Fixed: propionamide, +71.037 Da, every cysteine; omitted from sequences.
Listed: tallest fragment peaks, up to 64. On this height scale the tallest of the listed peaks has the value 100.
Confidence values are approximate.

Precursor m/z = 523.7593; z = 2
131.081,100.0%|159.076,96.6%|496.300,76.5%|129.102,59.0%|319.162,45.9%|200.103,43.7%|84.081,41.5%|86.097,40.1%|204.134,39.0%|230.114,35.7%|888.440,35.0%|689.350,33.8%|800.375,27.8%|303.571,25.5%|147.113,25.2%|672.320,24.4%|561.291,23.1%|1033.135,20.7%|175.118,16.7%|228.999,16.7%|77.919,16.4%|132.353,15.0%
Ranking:
* SAAQQELDGK: 99%
PTMs: none
Chemical formula: C42H71N13O18
Precursor error: +0.0 ppm
Protein match: Coatomer subunit beta' (COPB2, P35605)
Protein positions: 847-856
Organism: Bos taurus
Measured neutral mass: 1045.504 Da
Ion assignments: 84.081 immonium K-NH3 | 86.097 immonium L/I | 129.102 y1-H2O | 131.081 a2 | 147.113 y1 | 159.076 b2 | 200.103 internal AQ | 204.134 y2 | 230.114 b3 | 319.162 y3 | 561.291 y5 | 672.320 y6-NH3 | 689.350 y6 | 800.375 y7-NH3 | 888.440 y8

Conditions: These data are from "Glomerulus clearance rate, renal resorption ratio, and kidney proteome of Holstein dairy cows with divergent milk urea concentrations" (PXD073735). Source organism: Bos taurus. Experimental condition: strain: German Holstein; material: kidney cortex and medulla; medium: total mixed ration, 15% crude protein. enzyme=trypsin. Run on Q Exactive HF.